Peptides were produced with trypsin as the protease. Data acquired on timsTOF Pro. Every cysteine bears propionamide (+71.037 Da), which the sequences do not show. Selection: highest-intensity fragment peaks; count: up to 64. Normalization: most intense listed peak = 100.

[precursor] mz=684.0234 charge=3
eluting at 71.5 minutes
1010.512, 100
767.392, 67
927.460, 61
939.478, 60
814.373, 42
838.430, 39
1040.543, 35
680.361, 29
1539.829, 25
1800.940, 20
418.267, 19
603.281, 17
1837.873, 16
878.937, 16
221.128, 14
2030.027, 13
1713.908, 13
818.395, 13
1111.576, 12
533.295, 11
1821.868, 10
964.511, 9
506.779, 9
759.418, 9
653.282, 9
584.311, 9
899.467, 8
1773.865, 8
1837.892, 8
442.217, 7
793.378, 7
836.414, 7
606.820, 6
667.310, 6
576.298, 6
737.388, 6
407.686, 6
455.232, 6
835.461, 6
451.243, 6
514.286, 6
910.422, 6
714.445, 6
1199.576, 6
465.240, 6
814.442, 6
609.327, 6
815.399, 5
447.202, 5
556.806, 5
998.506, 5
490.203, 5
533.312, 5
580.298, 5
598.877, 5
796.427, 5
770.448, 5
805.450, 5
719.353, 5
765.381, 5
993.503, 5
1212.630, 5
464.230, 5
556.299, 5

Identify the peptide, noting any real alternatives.
FKPDDPNLLATASFDGTIK (0.99)

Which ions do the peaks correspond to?
407.686 = b7++; 418.267 = y4+; 455.232 = b8-H2O++; 464.230 = b8++; 533.295 = y5+; 556.299 = b10++; 556.806 = b10++ iso1; 603.281 = b5+; 606.820 = b11++; 680.361 = y6+; 767.392 = y7+; 814.373 = b7+; 836.414 = b16-H2O++; 838.430 = y8+; 878.937 = y17-H2O++; 899.467 = a8+; 910.422 = b8-NH3+; 927.460 = b8+; 939.478 = y9+; 993.503 = y10-NH3+; 1010.512 = y10+; 1040.543 = b9+; 1111.576 = b10+; 1212.630 = b11+; 1773.865 = b17-NH3+

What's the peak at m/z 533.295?
m/z 533.295 is due to y5+, that is, the last 5 residues (DGTIK), charge 1+.

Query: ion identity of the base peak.
m/z 1010.512 is assigned as y10+, that is, the last 10 residues (ATASFDGTIK), charge 1+.